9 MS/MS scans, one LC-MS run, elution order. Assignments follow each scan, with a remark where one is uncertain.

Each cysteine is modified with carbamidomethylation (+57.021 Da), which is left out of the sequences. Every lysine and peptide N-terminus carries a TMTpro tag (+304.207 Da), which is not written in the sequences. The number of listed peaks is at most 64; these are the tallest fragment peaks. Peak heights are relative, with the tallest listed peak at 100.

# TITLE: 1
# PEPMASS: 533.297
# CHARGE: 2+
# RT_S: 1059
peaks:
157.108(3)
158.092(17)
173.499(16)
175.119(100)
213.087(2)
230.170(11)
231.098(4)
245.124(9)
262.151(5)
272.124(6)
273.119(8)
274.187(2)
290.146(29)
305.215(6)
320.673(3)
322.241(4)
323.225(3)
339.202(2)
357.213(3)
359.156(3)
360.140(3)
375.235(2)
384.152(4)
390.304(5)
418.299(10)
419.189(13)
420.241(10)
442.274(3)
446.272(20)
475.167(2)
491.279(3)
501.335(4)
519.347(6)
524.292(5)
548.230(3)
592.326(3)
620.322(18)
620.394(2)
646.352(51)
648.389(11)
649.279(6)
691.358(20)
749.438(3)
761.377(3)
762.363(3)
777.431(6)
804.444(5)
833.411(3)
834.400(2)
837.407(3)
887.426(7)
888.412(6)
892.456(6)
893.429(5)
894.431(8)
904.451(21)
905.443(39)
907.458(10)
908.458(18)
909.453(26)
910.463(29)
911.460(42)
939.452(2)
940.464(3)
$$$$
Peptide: DAEALSR
Certainty: probable
Theoretical neutral mass: 1064.5787 Da; Bond coverage: 6 of 6; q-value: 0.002; Measured neutral mass: 1064.579 Da
Fragment annotation: [(175.119, "y1"), (262.151, "y2"), (375.235, "y3"), (446.272, "y4"), (646.352, "y6"), (420.241, "b1"), (491.279, "b2"), (620.322, "b3"), (691.358, "b4"), (804.444, "b5"), (157.108, "y1-H2O"), (158.092, "y1-NH3"), (245.124, "y2-NH3"), (592.326, "a3"), (524.292, "precursor-H2O(2+)"), (272.124, "AEA internal"), (305.215, "cleaved tag")]

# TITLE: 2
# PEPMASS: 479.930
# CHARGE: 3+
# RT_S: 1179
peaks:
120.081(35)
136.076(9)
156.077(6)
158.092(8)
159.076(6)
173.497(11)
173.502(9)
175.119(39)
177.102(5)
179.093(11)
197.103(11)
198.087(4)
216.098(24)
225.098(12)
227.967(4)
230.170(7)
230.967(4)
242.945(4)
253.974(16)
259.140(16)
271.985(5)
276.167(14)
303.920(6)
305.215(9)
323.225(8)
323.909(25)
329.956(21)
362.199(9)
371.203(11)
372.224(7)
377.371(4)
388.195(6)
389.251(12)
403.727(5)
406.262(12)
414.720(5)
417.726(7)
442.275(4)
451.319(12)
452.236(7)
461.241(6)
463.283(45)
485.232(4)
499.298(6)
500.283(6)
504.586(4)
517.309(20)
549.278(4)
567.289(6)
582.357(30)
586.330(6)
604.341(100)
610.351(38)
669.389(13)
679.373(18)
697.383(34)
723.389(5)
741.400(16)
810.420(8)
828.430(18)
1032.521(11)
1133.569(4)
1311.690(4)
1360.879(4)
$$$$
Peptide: TFGMDMK
Certainty: possible
Not ruled out: TGFMDMK - unlikely
Measured neutral mass: 1436.768 Da
Fragment annotation (first sequence): [(451.319, "y1"), (582.357, "y2"), (697.383, "y3"), (828.430, "y4"), (414.720, "y4(2+)"), (1032.521, "y6"), (406.262, "b1"), (610.351, "b3"), (741.400, "b4"), (679.373, "y3-H2O"), (810.420, "y4-H2O"), (723.389, "b4-H2O"), (120.081, "F immonium"), (305.215, "cleaved tag")]

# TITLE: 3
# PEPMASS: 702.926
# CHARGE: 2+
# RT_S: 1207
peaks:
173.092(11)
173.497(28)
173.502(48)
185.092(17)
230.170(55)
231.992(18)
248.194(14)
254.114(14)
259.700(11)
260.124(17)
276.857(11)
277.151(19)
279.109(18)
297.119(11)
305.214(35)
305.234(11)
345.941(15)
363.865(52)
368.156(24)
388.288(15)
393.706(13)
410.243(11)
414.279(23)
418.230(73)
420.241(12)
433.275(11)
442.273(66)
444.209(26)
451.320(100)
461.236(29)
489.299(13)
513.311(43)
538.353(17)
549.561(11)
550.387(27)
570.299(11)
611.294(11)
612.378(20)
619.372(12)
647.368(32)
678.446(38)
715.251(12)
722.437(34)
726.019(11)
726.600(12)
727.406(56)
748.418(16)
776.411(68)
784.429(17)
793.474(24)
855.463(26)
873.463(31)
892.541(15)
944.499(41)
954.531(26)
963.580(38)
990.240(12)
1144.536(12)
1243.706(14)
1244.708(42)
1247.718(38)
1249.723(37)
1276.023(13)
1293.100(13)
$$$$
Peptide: HAVDGAVK
Certainty: confident
Theoretical neutral mass: 1403.8382 Da; Bond coverage: 7 of 7; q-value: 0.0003; Taxon: Rattus norvegicus; Measured neutral mass: 1403.837 Da
Fragment annotation: [(451.320, "y1"), (550.387, "y2"), (678.446, "y4"), (793.474, "y5"), (892.541, "y6"), (963.580, "y7"), (442.273, "b1"), (513.311, "b2"), (612.378, "b3"), (727.406, "b4"), (784.429, "b5"), (855.463, "b6"), (954.531, "b7"), (414.279, "a1"), (305.214, "cleaved tag")]

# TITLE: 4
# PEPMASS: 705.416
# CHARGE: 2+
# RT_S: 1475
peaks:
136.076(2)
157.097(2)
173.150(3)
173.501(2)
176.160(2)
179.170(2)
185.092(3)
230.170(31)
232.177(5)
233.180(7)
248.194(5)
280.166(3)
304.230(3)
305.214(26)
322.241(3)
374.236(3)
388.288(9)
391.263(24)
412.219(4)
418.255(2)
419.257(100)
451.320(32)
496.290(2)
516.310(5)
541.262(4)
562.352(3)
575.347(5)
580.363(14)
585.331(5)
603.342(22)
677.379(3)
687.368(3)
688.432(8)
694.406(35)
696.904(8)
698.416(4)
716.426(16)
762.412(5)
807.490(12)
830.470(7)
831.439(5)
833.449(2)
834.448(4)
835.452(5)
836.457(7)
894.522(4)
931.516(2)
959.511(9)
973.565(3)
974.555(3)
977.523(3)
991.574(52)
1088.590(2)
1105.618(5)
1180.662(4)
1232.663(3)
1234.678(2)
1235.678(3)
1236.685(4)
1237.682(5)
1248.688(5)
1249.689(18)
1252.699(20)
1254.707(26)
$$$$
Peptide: NPSINEK
Certainty: probable
Theoretical neutral mass: 1408.8171 Da; Bond coverage: 6 of 6; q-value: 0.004; Measured neutral mass: 1408.817 Da
Fragment annotation: [(451.320, "y1"), (580.363, "y2"), (694.406, "y3"), (807.490, "y4"), (894.522, "y5"), (991.574, "y6"), (496.290, "y6(2+)"), (419.257, "b1"), (516.310, "b2"), (603.342, "b3"), (716.426, "b4"), (830.470, "b5"), (959.511, "b6"), (562.352, "y2-H2O"), (677.379, "y3-NH3"), (973.565, "y6-H2O"), (974.555, "y6-NH3"), (585.331, "b3-H2O"), (698.416, "b4-H2O"), (391.263, "a1"), (575.347, "a3"), (688.432, "a4"), (931.516, "a6"), (696.904, "precursor-NH3(2+)"), (157.097, "PS-CO internal"), (185.092, "PS internal"), (412.219, "PSIN internal"), (541.262, "PSINE internal"), (305.214, "cleaved tag")]

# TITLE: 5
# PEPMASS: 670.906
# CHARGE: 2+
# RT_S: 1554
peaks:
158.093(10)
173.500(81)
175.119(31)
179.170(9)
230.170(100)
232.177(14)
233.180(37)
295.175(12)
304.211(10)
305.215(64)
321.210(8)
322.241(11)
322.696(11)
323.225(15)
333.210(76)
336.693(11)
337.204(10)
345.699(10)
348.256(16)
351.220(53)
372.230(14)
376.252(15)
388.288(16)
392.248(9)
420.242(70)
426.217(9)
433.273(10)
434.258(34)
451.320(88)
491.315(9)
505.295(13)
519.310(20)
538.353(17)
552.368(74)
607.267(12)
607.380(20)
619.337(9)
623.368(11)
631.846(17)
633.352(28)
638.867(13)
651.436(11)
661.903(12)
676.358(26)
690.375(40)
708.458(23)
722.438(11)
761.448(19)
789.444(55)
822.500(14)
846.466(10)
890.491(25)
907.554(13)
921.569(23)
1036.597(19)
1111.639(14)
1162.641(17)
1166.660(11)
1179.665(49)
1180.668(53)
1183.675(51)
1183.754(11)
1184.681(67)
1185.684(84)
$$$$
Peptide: DVNGVTK
Certainty: probable
Theoretical neutral mass: 1339.7957 Da; Bond coverage: 6 of 6; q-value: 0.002; Taxon: Rattus norvegicus; Measured neutral mass: 1339.797 Da
Fragment annotation: [(451.320, "y1"), (552.368, "y2"), (651.436, "y3"), (708.458, "y4"), (822.500, "y5"), (921.569, "y6"), (420.242, "b1"), (519.310, "b2"), (633.352, "b3"), (690.375, "b4"), (789.444, "b5"), (890.491, "b6"), (392.248, "a1"), (491.315, "a2"), (761.448, "a5"), (661.903, "precursor-H2O(2+)"), (305.215, "cleaved tag")]

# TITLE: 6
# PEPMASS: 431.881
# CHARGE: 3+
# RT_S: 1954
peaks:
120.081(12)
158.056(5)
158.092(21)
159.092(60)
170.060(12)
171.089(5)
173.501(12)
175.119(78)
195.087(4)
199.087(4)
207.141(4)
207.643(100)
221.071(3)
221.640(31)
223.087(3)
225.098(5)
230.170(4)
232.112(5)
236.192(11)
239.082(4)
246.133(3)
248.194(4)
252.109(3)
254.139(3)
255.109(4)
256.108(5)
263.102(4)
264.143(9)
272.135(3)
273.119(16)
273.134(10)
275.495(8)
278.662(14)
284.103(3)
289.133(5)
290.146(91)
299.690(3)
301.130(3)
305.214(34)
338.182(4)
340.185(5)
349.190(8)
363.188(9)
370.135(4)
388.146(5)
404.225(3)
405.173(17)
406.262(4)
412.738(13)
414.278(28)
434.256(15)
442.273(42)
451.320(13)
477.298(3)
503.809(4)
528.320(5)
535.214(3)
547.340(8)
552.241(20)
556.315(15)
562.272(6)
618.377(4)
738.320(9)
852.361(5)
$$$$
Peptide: none found
Measured neutral mass: 1292.621 Da

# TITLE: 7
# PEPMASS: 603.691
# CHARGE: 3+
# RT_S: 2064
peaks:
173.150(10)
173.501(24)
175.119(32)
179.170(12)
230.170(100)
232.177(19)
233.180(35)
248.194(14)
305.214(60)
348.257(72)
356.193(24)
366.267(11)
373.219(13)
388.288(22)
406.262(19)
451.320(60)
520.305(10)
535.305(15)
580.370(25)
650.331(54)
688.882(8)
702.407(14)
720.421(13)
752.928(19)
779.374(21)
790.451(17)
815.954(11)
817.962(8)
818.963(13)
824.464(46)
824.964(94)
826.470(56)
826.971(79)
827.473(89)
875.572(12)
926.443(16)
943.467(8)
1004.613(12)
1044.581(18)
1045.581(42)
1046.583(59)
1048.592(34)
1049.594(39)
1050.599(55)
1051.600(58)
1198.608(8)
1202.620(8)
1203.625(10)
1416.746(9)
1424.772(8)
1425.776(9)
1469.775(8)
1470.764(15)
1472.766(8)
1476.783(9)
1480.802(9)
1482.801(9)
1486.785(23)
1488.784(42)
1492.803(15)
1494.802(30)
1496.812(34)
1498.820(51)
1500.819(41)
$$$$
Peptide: TEDEFKK
Certainty: probable
Theoretical neutral mass: 1808.0502 Da; Bond coverage: 6 of 6; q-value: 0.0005; Taxon: Rattus norvegicus; Measured neutral mass: 1808.051 Da
Fragment annotation: [(451.320, "y1"), (580.370, "y4(2+)"), (702.407, "y6(2+)"), (406.262, "b1"), (535.305, "b2"), (650.331, "b3"), (779.374, "b4"), (926.443, "b5"), (305.214, "cleaved tag")]

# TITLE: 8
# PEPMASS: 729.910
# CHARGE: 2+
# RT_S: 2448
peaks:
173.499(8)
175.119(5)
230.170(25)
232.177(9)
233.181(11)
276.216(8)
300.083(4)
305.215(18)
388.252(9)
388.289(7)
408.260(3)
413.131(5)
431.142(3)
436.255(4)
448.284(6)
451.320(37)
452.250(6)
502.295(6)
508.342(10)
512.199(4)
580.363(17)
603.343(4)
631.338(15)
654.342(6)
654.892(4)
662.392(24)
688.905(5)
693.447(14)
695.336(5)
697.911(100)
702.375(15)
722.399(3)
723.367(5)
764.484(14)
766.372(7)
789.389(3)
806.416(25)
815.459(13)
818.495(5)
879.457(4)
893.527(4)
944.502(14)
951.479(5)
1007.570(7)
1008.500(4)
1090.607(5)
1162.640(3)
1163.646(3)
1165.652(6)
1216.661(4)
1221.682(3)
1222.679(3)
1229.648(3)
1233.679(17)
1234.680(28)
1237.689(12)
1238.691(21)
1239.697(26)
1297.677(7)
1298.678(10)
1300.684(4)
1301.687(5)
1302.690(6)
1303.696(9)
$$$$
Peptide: M[Oxidation]NAEIEK
Certainty: possible
Not ruled out: M[Oxidation]NEAIEK - unlikely
Measured neutral mass: 1457.805 Da
Fragment annotation (first sequence): [(451.320, "y1"), (580.363, "y2"), (693.447, "y3"), (893.527, "y5"), (1007.570, "y6"), (452.250, "b1"), (766.372, "b4"), (879.457, "b5"), (1008.500, "b6"), (502.295, "b2-CH4SO"), (702.375, "b4-CH4SO"), (815.459, "b5-CH4SO"), (944.502, "b6-CH4SO"), (697.911, "precursor-CH4SO(2+)"), (305.215, "cleaved tag")]

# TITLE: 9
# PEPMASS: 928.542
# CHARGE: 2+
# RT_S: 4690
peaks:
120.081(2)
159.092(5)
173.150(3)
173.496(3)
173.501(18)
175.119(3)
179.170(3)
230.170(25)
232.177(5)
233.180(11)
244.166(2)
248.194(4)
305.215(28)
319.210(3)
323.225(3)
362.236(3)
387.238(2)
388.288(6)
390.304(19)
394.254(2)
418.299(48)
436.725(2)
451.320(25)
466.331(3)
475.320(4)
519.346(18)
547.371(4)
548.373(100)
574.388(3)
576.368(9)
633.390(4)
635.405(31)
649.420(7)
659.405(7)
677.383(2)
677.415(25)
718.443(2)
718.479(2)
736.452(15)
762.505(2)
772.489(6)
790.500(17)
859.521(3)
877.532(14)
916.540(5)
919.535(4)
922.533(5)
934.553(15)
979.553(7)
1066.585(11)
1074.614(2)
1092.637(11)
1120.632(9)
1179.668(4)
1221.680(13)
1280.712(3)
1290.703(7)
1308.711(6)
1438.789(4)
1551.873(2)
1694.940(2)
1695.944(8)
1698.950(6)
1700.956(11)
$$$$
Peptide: LTGTLSGWTSPK
Certainty: confident
Theoretical neutral mass: 1855.0700 Da; Bond coverage: 11 of 11; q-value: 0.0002; Taxon: Rattus norvegicus; Measured neutral mass: 1855.069 Da
Fragment annotation: [(451.320, "y1"), (548.373, "y2"), (635.405, "y3"), (736.452, "y4"), (922.533, "y5"), (979.553, "y6"), (1066.585, "y7"), (1179.668, "y8"), (1280.712, "y9"), (1438.789, "y11"), (418.299, "b1"), (519.346, "b2"), (576.368, "b3"), (677.415, "b4"), (790.500, "b5"), (877.532, "b6"), (934.553, "b7"), (1120.632, "b8"), (1221.680, "b9"), (1308.711, "b10"), (718.443, "y4-H2O"), (659.405, "b4-H2O"), (772.489, "b5-H2O"), (859.521, "b6-H2O"), (916.540, "b7-H2O"), (1290.703, "b10-H2O"), (390.304, "a1"), (649.420, "a4"), (762.505, "a5"), (1092.637, "a8"), (919.535, "precursor-H2O(2+)"), (159.092, "W immonium"), (305.215, "cleaved tag")]

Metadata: organism=Rattus norvegicus. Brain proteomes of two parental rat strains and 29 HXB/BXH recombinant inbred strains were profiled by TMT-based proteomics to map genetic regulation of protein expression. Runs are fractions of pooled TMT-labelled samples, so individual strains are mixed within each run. The sample: material: whole brain. Protease: trypsin. Fragmentation by HCD; spectra measured on Orbitrap Fusion.